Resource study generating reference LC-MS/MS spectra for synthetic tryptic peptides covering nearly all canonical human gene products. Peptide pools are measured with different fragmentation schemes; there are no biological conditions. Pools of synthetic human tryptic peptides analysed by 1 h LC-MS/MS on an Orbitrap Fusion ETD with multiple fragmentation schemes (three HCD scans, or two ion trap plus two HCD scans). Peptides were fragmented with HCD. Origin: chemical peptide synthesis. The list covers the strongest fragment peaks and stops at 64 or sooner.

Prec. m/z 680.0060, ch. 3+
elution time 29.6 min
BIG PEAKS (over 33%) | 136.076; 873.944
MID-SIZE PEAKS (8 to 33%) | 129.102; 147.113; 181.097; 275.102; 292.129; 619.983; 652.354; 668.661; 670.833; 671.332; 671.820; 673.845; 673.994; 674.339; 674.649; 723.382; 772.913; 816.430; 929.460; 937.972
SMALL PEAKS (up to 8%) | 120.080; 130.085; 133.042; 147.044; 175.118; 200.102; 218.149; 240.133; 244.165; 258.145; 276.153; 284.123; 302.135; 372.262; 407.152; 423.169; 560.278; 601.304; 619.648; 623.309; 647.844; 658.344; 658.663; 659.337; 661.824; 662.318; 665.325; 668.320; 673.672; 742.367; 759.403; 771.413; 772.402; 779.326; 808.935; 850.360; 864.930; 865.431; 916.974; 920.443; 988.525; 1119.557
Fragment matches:
mz,ion
147.113,y1
276.153,y2
1119.557,y9
560.278,y9(2+)
673.845,y11(2+)
723.382,y12(2+)
772.913,y13(2+)
816.430,y14(2+)
873.944,y15(2+)
937.972,y16(2+)
292.129,b2
407.152,b3
129.102,y1-H2O
130.085,y1-NH3
258.145,y2-H2O
864.930,y15-H2O(2+)
865.431,y15-NH3(2+)
929.460,y16-NH3(2+)
275.102,b2-NH3
284.123,internal-DSV-H2O
302.135,internal-DSV
133.042,immonium C(cam)
136.076,immonium Y
Sequence: YQDSVVNIQRTGC[+57.0215]QLEK
Chance of being right: 99%
Close rivals: none close
Elemental formula: C85H140N26O30S
Calculated monoisotopic mass: 2036.9949 Da
Precursor error: +0.6 ppm
Cleavages seen: 9 of 16
Residues whose order the peaks leave open: N7-I8, Q9-L15